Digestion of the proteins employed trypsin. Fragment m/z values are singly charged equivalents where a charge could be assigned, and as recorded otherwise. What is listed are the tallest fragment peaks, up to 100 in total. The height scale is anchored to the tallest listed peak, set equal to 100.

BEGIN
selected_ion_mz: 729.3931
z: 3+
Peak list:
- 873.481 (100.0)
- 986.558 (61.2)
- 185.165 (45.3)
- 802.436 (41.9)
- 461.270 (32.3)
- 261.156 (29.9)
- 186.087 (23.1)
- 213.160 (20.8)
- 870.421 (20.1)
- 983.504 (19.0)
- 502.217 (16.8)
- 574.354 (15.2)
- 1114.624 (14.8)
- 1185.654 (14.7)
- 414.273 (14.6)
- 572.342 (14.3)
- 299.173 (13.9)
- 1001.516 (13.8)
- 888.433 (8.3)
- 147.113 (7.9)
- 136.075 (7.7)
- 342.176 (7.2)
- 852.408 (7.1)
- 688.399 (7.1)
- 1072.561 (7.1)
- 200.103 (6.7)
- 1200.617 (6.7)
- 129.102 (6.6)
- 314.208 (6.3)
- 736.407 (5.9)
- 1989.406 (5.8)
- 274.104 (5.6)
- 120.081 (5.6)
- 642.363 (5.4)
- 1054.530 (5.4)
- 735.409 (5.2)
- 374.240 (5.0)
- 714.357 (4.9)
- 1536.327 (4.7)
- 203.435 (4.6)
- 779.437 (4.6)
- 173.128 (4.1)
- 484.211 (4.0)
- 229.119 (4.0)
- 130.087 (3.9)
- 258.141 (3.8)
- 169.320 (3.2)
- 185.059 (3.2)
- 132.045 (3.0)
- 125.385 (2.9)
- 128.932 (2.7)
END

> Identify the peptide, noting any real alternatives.
VLTGDLDSSLAQLANNLSINK
Est. probability: 0.99

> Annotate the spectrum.
mz,ion
147.11,y1
261.16,y2
374.24,y3
461.27,y4
574.35,y5
688.40,y6
802.44,y7
873.48,y8
986.56,y9
1114.62,y10
1185.65,y11
213.16,b2
314.21,b3
714.36,b7
888.43,b9
1001.52,b10
1072.56,b11
1200.62,b12
129.10,y1-H2O
130.09,y1-NH3
870.42,b9-H2O
983.50,b10-H2O
1054.53,b11-H2O
185.17,a2
186.09,AN internal
200.10,AQ internal
229.12,DL internal
274.10,TGD internal
299.17,LAN internal
342.18,NNL internal

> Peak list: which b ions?
b2, b3, b7, b9, b10, b11 and b12.

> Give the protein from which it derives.
Phosphatidylinositol-binding clathrin assembly protein LAP isoform X1 (LOC113499322, A0A7E5W4X5, Trichoplusia ni), residues 516 to 536.